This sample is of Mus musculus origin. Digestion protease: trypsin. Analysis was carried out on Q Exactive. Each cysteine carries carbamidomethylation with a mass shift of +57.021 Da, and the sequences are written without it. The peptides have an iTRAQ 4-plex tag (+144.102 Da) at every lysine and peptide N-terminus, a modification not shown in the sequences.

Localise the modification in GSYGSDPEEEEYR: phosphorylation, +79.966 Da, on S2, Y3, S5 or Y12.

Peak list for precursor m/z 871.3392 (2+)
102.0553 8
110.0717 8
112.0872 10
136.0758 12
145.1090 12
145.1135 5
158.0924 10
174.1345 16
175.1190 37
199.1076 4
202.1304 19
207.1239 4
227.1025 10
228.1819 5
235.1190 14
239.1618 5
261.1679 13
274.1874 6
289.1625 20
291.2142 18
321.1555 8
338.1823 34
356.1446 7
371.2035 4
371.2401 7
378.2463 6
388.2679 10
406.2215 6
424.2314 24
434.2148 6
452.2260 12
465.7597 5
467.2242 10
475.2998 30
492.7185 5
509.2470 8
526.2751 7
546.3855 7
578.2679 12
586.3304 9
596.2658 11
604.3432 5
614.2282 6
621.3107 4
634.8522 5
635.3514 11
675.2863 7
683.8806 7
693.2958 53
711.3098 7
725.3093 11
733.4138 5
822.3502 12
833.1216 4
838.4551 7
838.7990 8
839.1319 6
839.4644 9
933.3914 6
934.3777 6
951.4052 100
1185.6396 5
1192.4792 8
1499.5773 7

There is a fit between b3 at 452.2260 and b4 at 509.2470 and S5, and none between b3 at 452.2260 and b4 at 509.2470 and Y3. The modification must be on S5, not on S2, to fit b2 at 289.1625, b3 at 452.2260 and b4 at 509.2470. y2 at 338.1823, y5 at 725.3093 and y7 at 951.4052 can be explained by S5 but not by Y12. Assigned site S5: GSYGS[Phospho]DPEEEEYR.

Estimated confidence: 99%
Ion assignments: 175.1190 -> y1 | 338.1823 -> y2 | 467.2242 -> y3 | 596.2658 -> y4 | 725.3093 -> y5 | 951.4052 -> y7 | 202.1304 -> b1 | 289.1625 -> b2 | 452.2260 -> b3 | 509.2470 -> b4 | 158.0924 -> y1-17 | 321.1555 -> y2-17 | 933.3914 -> y7-18 | 934.3777 -> y7-17 | 1192.4792 -> y10-98 | 434.2148 -> b3-18 | 578.2679 -> b5-98 | 693.2958 -> b6-98 | 174.1345 -> a1 | 261.1679 -> a2 | 424.2314 -> a3 | 822.3502 -> precursor-98^2 | 199.1076 -> internal-PE-28 | 227.1025 -> internal-PE | 356.1446 -> internal-PEE | 614.2282 -> internal-PEEEE | 102.0553 -> imm(E) | 112.0872 -> imm(R-17) | 136.0758 -> imm(Y) | 145.1090 -> intact tag